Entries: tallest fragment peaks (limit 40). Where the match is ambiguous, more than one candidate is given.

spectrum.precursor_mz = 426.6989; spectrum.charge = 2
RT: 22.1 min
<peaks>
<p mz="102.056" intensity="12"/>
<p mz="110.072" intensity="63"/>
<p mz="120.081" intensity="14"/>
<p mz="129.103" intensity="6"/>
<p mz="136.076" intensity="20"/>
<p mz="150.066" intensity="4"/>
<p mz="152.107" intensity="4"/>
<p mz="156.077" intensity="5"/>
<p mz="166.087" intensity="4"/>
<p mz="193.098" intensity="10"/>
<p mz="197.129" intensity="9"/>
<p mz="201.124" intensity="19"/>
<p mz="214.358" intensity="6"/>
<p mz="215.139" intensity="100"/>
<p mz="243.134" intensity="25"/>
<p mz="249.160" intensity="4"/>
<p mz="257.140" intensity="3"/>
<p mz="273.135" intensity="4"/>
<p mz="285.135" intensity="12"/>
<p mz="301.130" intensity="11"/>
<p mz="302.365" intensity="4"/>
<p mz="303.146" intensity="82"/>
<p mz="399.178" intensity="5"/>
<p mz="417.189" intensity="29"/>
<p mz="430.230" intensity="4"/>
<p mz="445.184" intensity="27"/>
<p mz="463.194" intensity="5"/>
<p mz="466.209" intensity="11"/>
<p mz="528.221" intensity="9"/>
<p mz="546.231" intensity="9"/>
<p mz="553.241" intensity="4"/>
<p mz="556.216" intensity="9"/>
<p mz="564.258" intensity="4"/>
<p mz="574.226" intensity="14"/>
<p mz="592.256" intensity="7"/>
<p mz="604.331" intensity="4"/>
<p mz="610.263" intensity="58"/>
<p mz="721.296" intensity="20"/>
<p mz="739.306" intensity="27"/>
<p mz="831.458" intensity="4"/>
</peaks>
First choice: LEGSYHF - confident, 99%
Explained intensity: 75%; Backbone bonds with an ion: 6 of 6; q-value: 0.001; Measured neutral mass: 851.383 Da; Order not fixed by the main ion series: none
Peak assignments: 102.056 (imm(E)), 110.072 (imm(H)), 120.081 (imm(F)), 136.076 (imm(Y)), 166.087 (y1), 215.139 (a2), 243.134 (b2), 273.135 (int(YH-28)), 285.135 (y2-18), 301.130 (int(YH)), 303.146 (y2), 445.184 (int(GSYH)), 466.209 (y3), 553.241 (y4), 592.256 (y5-18), 610.263 (y5), 721.296 (y6-18), 739.306 (y6)

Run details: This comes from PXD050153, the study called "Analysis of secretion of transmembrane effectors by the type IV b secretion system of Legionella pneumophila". organism=Legionella pneumophila. The sample was digested using trypsin. Fragmentation: HCD; instrument: Q Exactive.